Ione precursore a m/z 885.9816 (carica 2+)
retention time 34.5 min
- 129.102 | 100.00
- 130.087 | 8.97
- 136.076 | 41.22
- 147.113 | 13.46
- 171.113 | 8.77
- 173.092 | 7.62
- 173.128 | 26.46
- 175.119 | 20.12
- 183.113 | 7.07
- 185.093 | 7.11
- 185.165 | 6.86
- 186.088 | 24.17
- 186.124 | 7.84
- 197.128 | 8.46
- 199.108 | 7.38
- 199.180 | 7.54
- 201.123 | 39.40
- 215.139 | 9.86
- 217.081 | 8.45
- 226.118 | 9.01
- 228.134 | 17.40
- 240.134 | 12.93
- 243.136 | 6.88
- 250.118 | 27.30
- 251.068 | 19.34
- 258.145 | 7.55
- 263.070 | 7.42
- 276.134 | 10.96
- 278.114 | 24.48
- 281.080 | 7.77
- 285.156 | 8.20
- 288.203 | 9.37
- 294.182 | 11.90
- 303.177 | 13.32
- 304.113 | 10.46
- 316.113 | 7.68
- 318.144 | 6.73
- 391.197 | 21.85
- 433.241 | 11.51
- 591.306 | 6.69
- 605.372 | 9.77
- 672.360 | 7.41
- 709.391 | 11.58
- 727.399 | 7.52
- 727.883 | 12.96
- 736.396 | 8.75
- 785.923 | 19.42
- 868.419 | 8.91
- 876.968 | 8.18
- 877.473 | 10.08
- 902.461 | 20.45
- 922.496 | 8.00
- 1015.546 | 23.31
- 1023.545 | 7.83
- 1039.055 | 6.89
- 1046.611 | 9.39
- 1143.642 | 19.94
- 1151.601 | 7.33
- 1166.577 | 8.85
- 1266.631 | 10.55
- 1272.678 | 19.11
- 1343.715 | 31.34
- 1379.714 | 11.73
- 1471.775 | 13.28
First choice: TVVQAEKLDELLEQR
Certainty: very high
Theoretical neutral mass: 1769.9523 Da; Intensity explained: 32%
Explained peaks:
- 129.102 | 100.00 [?]
- 130.087 | 8.97 [?]
- 136.076 | 41.22 [?]
- 147.113 | 13.46 [?]
- 171.113 | 8.77 [?]
- 173.092 | 7.62 [?]
- 173.128 | 26.46 [a2]
- 175.119 | 20.12 [y1]
- 183.113 | 7.07 [b2-H2O]
- 185.093 | 7.11 [?]
- 185.165 | 6.86 [?]
- 186.088 | 24.17 [?]
- 186.124 | 7.84 [?]
- 197.128 | 8.46 [?]
- 199.108 | 7.38 [?]
- 199.180 | 7.54 [?]
- 201.123 | 39.40 [b2]
- 215.139 | 9.86 [?]
- 217.081 | 8.45 [?]
- 226.118 | 9.01 [?]
- 228.134 | 17.40 [?]
- 240.134 | 12.93 [?]
- 243.136 | 6.88 [?]
- 250.118 | 27.30 [?]
- 251.068 | 19.34 [?]
- 258.145 | 7.55 [?]
- 263.070 | 7.42 [?]
- 276.134 | 10.96 [?]
- 278.114 | 24.48 [?]
- 281.080 | 7.77 [?]
- 285.156 | 8.20 [?]
- 288.203 | 9.37 [?]
- 294.182 | 11.90 [?]
- 303.177 | 13.32 [y2]
- 304.113 | 10.46 [?]
- 316.113 | 7.68 [?]
- 318.144 | 6.73 [?]
- 391.197 | 21.85 [?]
- 433.241 | 11.51 [?]
- 591.306 | 6.69 [?]
- 605.372 | 9.77 [?]
- 672.360 | 7.41 [y11²⁺]
- 709.391 | 11.58 [?]
- 727.399 | 7.52 [?]
- 727.883 | 12.96 [y12-NH3²⁺]
- 736.396 | 8.75 [y12²⁺]
- 785.923 | 19.42 [y13²⁺]
- 868.419 | 8.91 [?]
- 876.968 | 8.18 [?]
- 877.473 | 10.08 [prec-NH3²⁺]
- 902.461 | 20.45 [y7]
- 922.496 | 8.00 [?]
- 1015.546 | 23.31 [y8]
- 1023.545 | 7.83 [?]
- 1039.055 | 6.89 [?]
- 1046.611 | 9.39 [?]
- 1143.642 | 19.94 [y9]
- 1151.601 | 7.33 [?]
- 1166.577 | 8.85 [?]
- 1266.631 | 10.55 [?]
- 1272.678 | 19.11 [y10]
- 1343.715 | 31.34 [y11]
- 1379.714 | 11.73 [?]
- 1471.775 | 13.28 [y12]
Probably co-isolated: NYILDQTNVYLSAQK [z=2] - y1 at 147.113; b2 at 278.114; b3 at 391.197; y4 at 433.241; y6 at 709.391; y8 at 922.496; y9 at 1023.545; y10 at 1151.601; y11 at 1266.631; y12 at 1379.714

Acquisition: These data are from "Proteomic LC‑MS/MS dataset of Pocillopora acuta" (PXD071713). organism=Pocillopora acuta. Experimental condition: material: whole larvae (pool of 10); time: planula larva. Proteins were cut into peptides with trypsin. The peptide ions were fragmented by HCD; the mass spectrometer was Q Exactive HF.